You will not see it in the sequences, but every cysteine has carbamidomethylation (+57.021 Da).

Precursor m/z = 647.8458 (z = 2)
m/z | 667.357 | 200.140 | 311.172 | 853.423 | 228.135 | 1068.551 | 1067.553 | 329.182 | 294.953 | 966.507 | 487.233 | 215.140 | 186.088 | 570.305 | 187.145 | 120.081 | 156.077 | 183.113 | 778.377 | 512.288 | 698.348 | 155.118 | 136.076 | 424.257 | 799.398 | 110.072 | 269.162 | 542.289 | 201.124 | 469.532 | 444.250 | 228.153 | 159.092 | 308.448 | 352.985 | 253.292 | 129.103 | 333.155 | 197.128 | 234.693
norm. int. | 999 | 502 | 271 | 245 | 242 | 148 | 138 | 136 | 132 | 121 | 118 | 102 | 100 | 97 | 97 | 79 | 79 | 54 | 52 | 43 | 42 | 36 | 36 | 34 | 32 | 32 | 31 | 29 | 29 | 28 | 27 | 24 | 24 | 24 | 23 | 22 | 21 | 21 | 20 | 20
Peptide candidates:
#1 NITLGEPPGFLH | 99%
Calculated mass: 1293.6717 Da; Explained intensity: 79%; Cleavages seen: 7 of 11; Measured neutral mass: 1293.677 Da
Peak annotations: 110.072 is imm(H), 120.081 is imm(F), 156.077 is y1, 187.145 is int. IT-CO, 197.128 is int. IT-H2O, 200.140 is a2, 215.140 is int. IT, 228.135 is b2, 269.162 is y2, 311.172 is b3-H2O, 329.182 is b3, 424.257 is b4-H2O, 512.288 is int. PPGFL, 570.305 is y5, 667.357 is y6, 853.423 is y8, 966.507 is y9, 1067.553 is y10, 1068.551 is y10 13C

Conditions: Species: Homo sapiens. The data were collected using HCD fragmentation.